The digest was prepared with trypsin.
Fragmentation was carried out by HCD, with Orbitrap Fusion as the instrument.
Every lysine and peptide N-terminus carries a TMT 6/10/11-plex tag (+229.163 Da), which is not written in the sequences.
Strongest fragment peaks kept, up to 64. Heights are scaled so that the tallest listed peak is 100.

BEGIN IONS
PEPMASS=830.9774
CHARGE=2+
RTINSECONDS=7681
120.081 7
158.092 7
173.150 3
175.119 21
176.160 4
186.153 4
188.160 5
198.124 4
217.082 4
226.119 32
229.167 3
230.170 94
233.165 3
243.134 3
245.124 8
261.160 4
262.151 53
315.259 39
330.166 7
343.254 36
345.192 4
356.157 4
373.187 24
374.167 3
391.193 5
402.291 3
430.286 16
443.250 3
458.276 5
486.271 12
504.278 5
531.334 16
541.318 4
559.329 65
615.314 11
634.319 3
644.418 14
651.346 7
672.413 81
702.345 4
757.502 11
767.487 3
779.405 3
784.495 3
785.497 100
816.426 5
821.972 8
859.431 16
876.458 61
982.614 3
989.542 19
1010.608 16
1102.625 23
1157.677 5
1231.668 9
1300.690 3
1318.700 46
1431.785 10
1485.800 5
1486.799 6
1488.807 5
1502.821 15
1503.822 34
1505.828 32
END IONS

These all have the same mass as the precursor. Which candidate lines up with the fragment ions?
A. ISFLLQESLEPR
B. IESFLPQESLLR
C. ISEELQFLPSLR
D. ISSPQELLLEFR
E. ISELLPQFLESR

(E)

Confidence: secure
Fragment matches: imm. F 120.081, y1-NH3 158.092, y1 175.119, int(PQ-CO) 198.124, int(SE) 217.082, int(PQ) 226.119, whole tag 230.170, int(FL-CO) 233.165, int(EL) 243.134, y2-NH3 245.124, int(FL) 261.160, y2 262.151, a1 315.259, int(SEL) 330.166, b1 343.254, y3-H2O 373.187, y3-NH3 374.167, y3 391.193, a2 402.291, b2 430.286, int(SELL) 443.250, y4-H2O 486.271, y4 504.278, a3 531.334, b3-H2O 541.318, b3 559.329, int(PQFLE) 615.314, y5-NH3 634.319, a4 644.418, y5 651.346, b4 672.413, int(PQFLES) 702.345, a5 757.502, b5-H2O 767.487, y6 779.405, b5 785.497, prec-H2O(2+) 821.972, y7-NH3 859.431, y7 876.458, a7 982.614, y8 989.542, b7 1010.608, y9 1102.625, b8 1157.677, y10 1231.668, y11-H2O 1300.690, y11 1318.700